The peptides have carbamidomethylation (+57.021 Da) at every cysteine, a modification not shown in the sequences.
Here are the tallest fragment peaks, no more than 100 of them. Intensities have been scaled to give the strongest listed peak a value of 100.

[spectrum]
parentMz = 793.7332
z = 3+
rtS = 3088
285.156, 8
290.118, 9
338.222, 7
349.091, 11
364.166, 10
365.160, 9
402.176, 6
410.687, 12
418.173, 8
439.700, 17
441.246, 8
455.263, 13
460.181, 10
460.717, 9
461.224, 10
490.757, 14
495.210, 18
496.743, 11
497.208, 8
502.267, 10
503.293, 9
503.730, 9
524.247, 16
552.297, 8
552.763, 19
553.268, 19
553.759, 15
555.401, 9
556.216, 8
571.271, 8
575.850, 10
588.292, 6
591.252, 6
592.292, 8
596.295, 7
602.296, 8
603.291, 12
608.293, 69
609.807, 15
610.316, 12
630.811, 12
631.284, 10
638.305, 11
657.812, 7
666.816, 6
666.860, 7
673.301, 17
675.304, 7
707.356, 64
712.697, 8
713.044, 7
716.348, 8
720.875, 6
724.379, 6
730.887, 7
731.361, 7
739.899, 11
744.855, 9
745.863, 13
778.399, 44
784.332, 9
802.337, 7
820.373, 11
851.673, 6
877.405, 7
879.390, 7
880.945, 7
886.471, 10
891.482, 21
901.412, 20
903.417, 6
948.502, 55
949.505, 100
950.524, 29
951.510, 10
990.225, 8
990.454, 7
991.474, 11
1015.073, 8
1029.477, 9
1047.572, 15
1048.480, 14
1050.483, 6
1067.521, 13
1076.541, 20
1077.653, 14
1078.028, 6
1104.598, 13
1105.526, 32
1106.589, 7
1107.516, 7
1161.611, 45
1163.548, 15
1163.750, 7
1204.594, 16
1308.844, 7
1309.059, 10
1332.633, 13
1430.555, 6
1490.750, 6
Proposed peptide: VEPGSTCAVFGLGGVGLAVIMGCK
Conf.: secure
Error: -0.8 ppm
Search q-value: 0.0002
Residues whose order the peaks leave open: V1-T6, C7-A8, G11-L12, G22-K24
Peak labels:
- y3 +GCK, 364.166
- y4 +M, 495.210
- y5 +I, 608.293
- y6 +V, 707.356
- y7 +A, 778.399
- y8 +L, 891.482
- y9 +G, 948.502
- y10 +V, 1047.572
- y11 +G, 1104.598
- y12 +G, 1161.611
- y15^2+ +FGL, 739.899
- b6, 571.271
- b8 +CA, 802.337
- b9 +V, 901.412
- b10 +F, 1048.480
- b14, 1332.633
- y2-NH3, 290.118
- y22-NH3^2+, 1067.521
- b6-H2O, 553.268
- b8-H2O, 784.332
- int GLGG, 285.156

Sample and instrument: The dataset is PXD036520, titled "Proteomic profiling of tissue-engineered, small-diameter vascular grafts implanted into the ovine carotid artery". Source organism: Ovis aries. The protease here was trypsin. Acquisition instrument: timsTOF Pro.